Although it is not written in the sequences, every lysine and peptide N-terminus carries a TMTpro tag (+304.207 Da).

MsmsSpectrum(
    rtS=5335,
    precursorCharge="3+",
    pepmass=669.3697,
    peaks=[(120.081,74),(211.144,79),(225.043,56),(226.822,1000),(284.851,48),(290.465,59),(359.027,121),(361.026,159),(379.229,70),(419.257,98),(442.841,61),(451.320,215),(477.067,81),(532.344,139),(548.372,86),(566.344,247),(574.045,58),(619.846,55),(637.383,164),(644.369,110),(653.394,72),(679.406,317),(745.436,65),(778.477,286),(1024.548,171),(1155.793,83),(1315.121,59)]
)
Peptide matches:
1) NLFVMDLTMADK (0.99)
PTMs: only the fixed ones
Chemical formula: C77[13C]14H150N16[15N]4O25S2
Precursor mass error: -0.0 ppm
Matched intensity: 42%
Bond coverage: 8 of 11
Protein's organism: Bdellovibrio bacteriovorus
Observed mass: 2005.087 Da
Residues the ladder does not order: M5-D6, L7-M9
Ions assigned: 120.081 -> imm(F) | 419.257 -> b1+ | 451.320 -> y1+ | 532.344 -> b2+ | 566.344 -> y2+ | 637.383 -> y3+ | 679.406 -> b3+ | 778.477 -> b4+ | 1024.548 -> b6+

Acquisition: Derived from Bdellovibrio bacteriovorus HD100. Enzymatic digestion was performed using trypsin. Mass spectrometer used: Orbitrap Fusion Lumos.